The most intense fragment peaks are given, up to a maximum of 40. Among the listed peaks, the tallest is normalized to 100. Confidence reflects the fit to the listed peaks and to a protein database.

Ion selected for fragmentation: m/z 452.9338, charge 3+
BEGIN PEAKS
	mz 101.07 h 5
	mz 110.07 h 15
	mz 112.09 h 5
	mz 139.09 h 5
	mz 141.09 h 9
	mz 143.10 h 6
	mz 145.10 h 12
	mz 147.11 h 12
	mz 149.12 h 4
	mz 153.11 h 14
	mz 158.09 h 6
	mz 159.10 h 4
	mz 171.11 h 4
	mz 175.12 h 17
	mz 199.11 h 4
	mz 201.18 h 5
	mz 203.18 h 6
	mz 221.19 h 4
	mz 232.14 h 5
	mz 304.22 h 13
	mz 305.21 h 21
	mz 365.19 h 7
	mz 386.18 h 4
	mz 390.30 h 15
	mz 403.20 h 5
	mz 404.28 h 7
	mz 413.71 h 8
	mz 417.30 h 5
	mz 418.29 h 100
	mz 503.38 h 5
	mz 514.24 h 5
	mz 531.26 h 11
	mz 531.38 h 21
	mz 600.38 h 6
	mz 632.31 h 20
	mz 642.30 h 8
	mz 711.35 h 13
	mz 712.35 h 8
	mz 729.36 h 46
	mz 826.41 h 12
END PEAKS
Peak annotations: 175.12 y1, 403.20 y3, 531.26 y4, 632.31 y5, 729.36 y6, 365.19 y6 2+, 826.41 y7, 413.71 y7 2+, 418.29 b1, 531.38 b2, 158.09 y1-NH3, 386.18 y3-NH3, 514.24 y4-NH3, 711.35 y6-H2O, 390.30 a1, 503.38 a2, 171.11 internal PT-CO, 199.11 internal PT, 101.07 Q immonium, 112.09 R-NH3 immonium
Peptide: [iTRAQ8plex]-LLPPTQNNR
Confidence in the match: secure
Runners-up: none found
Mass error: -2.4 ppm; Matched intensity: 65%; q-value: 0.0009; Measured neutral mass: 1355.780 Da; Order not shown by the fragments: none

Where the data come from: Source organism: Capra hircus. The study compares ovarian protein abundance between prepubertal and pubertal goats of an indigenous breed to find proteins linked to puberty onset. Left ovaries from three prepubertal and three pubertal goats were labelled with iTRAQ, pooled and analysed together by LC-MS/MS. Proteolytic enzyme: trypsin. The instrument was Q Exactive HF.